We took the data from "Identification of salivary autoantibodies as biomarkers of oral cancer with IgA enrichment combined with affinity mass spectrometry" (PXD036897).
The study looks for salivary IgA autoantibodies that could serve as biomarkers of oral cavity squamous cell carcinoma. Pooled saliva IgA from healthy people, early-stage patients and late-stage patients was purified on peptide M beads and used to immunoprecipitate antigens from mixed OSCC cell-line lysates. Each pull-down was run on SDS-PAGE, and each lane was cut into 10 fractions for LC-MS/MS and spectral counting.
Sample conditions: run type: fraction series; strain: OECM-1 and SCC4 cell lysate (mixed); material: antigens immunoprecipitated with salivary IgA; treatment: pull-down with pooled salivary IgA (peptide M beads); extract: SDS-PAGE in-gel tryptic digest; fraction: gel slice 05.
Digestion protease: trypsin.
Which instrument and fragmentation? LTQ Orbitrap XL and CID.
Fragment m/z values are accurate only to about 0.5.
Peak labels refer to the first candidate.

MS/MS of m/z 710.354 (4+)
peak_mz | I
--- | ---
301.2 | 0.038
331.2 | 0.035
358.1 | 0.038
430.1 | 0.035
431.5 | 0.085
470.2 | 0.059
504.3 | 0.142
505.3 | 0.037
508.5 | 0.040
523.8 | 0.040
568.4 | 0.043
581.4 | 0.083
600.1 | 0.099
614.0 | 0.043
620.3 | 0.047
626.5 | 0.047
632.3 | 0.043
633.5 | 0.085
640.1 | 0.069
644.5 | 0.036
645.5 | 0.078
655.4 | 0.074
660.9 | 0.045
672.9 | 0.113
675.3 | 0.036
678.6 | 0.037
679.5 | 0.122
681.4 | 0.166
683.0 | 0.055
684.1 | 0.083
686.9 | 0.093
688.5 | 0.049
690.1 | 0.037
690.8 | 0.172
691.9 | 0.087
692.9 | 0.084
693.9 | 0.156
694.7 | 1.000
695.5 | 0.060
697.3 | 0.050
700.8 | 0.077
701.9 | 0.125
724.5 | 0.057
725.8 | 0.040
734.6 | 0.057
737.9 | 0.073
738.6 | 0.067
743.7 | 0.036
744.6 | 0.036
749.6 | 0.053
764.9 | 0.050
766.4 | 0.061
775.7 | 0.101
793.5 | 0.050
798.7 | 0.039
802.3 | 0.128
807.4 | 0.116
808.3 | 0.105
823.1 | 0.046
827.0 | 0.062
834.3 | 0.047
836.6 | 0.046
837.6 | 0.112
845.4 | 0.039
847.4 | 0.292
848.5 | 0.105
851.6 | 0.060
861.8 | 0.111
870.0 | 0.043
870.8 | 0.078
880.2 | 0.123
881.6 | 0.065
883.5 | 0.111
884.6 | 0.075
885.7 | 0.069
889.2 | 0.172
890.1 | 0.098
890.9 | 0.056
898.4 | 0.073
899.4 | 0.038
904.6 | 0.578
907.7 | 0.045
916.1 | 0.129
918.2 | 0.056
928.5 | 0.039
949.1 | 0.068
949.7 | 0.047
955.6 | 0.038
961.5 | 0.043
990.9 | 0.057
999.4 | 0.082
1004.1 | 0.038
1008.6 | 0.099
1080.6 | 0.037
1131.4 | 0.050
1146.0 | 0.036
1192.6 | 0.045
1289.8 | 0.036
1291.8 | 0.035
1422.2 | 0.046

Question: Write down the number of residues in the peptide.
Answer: 25 residues.

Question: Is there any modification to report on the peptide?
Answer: Yes (carbamidomethylation on C7 and oxidation on M8).

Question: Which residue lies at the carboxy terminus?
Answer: R, arginine.

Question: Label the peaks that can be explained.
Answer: 504.3 y4 | 632.3 y5 +K | 431.5 y7++ +TQ | 1008.6 y8 +F | 1192.6 y10 +LA | 1289.8 y11 +P | 701.9 y12++ +L | 802.3 y14++ +EA | 600.1 y16+++ +GH | 904.6 y24+++ | 301.2 b3 +KGD | 775.7 b14++ | 916.1 b17++ +PLA | 505.3 y4 M+1

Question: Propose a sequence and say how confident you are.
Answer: KGDTFSC(+57.02)M(+15.99)VGHEALPLAFTQKTIDR, probability 0.99

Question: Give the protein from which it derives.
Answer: Immunoglobulin heavy constant alpha 1 (IGHA1, P01876), residues 307 to 331.